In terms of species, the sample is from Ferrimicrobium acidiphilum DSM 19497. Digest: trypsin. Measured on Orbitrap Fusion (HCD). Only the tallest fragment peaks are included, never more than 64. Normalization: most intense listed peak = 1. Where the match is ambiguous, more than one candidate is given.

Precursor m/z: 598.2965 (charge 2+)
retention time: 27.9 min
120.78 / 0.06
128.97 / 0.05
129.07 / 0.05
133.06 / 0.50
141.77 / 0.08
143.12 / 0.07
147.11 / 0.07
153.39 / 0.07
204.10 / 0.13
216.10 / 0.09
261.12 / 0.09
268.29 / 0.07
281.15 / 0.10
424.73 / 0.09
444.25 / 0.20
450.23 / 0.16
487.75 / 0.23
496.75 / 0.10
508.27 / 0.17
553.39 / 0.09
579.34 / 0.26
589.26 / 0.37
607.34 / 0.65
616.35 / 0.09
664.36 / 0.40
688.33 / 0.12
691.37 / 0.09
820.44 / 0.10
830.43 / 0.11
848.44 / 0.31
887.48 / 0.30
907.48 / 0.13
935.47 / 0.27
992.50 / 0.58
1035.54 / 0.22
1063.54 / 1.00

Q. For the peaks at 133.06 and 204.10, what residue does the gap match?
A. The spacing of 71.04 matches alanine (A), whose residue mass is 71.04.

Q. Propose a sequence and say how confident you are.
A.
* RGFFVGPSSGAN: 0.99

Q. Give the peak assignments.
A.
| m/z | ion |
|---|---|
| 1063.54 | b11 |
| 607.34 | b5 |
| 992.50 | b10 |
| 133.06 | y1 |
| 664.36 | b6 |
| 589.26 | y7 |
| 848.44 | b8 |
| 935.47 | b9 |
| 579.34 | a5 |
| 487.75 | b10-H2O++ |
| 1035.54 | a11 |
| 508.27 | b4 |
| 204.10 | y2 |
| 907.48 | a9 |
| 688.33 | y8 |
| 830.43 | b8-H2O |
| 496.75 | b10++ |
| 216.10 | internal SGA |
| 261.12 | y3 |
| 424.73 | b8++ |
| 129.07 | internal GA |